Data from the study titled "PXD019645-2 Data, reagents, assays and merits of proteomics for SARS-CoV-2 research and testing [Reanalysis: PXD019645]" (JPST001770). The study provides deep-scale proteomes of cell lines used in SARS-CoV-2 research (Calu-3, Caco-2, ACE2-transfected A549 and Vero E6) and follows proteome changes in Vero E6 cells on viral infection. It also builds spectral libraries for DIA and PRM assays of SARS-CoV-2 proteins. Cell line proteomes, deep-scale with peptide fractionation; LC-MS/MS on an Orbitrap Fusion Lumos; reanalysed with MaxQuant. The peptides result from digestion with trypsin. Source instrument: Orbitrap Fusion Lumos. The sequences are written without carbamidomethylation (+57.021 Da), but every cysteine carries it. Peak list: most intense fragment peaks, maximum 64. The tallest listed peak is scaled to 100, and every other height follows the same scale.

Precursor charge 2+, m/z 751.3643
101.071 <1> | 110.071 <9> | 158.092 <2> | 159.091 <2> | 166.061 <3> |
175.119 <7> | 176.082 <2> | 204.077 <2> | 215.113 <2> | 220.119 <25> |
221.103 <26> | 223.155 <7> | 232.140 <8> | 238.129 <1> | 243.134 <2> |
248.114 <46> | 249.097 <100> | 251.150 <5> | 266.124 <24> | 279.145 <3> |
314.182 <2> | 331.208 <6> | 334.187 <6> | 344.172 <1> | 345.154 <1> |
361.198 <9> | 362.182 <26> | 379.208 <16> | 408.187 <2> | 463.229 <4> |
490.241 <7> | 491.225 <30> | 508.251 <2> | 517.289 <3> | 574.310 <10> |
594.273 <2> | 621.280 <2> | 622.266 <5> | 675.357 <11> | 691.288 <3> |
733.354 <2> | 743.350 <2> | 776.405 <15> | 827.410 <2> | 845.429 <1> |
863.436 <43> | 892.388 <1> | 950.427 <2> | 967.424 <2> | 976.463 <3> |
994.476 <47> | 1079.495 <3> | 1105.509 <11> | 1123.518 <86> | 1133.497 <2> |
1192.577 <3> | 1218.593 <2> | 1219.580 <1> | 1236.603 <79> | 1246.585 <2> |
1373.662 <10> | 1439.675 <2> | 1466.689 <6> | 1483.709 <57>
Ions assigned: y(1) +R 175.119; y(2) +G 232.140; y(3) +V 331.208; y(4) +W 517.289; y(5) +G 574.310; y(6) +T 675.357; y(7) +T 776.405; y(8) +S 863.436; y(9) +M 994.476; y(10) +E 1123.518; y(11) +I 1236.603; y(12) +H 1373.662; b(2) +QH 266.124; b(3) +I 379.208; b(4) +E 508.251; y(1)-17 158.092; y(2)-17 215.113; y(3)-17 314.182; y(8)-18 845.429; y(9)-18 976.463; y(10)-18 1105.509; y(11)-18 1218.593; y(11)-17 1219.580; b(2)-18 248.114; b(2)-17 249.097; b(3)-18 361.198; b(3)-17 362.182; b(4)-18 490.241; b(4)-17 491.225; b(5)-18 621.280; b(5)-17 622.266; b(9)-18 967.424; a(1) 101.071; a(2) 238.129; int HI-28 223.155; int IE 243.134; int HI 251.150; int TGW 345.154; immonium H 110.071; immonium W 159.091
Ranking:
- QHIEMSTTGWVGR [99%]
PTMs: none; Molecular formula: C64H100N20O20S; Precursor error: -0.2 ppm; Share of listed intensity explained: 80%; Bonds covered: 12 of 12; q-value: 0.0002; Order taken from the database: none